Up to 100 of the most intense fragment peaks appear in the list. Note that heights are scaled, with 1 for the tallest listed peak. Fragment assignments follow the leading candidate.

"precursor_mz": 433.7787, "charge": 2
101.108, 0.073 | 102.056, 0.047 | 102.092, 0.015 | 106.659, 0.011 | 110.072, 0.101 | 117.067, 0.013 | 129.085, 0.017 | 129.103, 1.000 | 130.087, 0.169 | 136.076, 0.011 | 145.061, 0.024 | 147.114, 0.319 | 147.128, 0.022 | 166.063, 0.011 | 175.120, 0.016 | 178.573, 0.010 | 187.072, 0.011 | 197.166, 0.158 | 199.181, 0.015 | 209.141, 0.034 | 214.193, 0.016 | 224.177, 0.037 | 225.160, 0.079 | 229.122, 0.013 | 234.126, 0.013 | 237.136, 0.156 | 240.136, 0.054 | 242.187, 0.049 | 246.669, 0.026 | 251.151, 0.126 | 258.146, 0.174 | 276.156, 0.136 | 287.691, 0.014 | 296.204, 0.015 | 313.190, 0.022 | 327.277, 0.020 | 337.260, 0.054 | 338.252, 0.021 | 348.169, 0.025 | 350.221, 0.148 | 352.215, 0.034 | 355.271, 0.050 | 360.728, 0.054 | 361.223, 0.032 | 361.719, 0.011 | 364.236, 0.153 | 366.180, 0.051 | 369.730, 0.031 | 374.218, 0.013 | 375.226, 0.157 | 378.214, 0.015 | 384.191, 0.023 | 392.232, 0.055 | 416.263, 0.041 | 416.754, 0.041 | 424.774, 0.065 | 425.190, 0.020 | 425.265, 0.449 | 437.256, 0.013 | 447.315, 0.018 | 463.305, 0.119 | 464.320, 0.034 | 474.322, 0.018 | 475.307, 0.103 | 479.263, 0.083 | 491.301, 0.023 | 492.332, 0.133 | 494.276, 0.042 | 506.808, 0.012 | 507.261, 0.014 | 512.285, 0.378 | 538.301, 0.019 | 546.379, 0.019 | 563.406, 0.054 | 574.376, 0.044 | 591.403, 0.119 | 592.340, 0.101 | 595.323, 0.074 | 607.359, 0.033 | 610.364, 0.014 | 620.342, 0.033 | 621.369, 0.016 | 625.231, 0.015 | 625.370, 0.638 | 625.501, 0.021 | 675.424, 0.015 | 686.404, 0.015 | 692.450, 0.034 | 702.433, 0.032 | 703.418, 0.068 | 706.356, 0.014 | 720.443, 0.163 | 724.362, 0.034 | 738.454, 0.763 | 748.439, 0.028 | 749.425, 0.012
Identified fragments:
147.11 y1 +K
276.16 y2 +E
375.23 y3 +V
512.29 y4 +H
625.37 y5 +I
313.19 y5 2+
738.45 y6 +L
369.73 y6 2+
242.19 b2 +KL
355.27 b3 +I
492.33 b4 +H
246.67 b4 2+
591.40 b5 +V
296.20 b5 2+
720.44 b6 +E
360.73 b6 2+
129.10 y1-H2O
130.09 y1-NH3
258.15 y2-H2O
494.28 y4-H2O
607.36 y5-H2O
224.18 b2-H2O
225.16 b2-NH3
337.26 b3-H2O
474.32 b4-H2O
475.31 b4-NH3
574.38 b5-NH3
287.69 b5-NH3 2+
702.43 b6-H2O
703.42 b6-NH3
352.22 b6-NH3 2+
101.11 a1
214.19 a2
327.28 a3
563.41 a5
692.45 a6
424.77 prec-H2O 2+
425.27 prec-NH3 2+
209.14 internal HV-CO
229.12 internal VE
237.14 internal HV
251.15 internal IH
348.17 internal HVE-H2O
350.22 internal IHV
364.24 internal LIH
366.18 internal HVE
463.31 internal LIHV
479.26 internal IHVE
102.06 imm E
110.07 imm H
Candidates, best first:
1. KLIHVEK (99%)
Formula: C40H71N11O10
Calculated monoisotopic mass: 865.5385 Da
Precursor mass error: +5.0 ppm
Backbone bonds with an ion: 6 of 6
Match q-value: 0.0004
Taxon: Acididesulfobacillus acetoxydans
Residues whose order the peaks leave open: none

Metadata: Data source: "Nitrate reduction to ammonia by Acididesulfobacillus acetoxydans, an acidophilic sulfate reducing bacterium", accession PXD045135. Biological source: Acididesulfobacillus acetoxydans. Sample details: strain: DSM 29876; material: cells; medium: anoxic basal medium with glycerol and yeast extract; time: mid-exponential phase; treatment: sulfate as electron acceptor (20 mM sulfate). Protease for the digest: trypsin. Acquisition details: instrument Orbitrap Exploris 480, fragmentation HCD.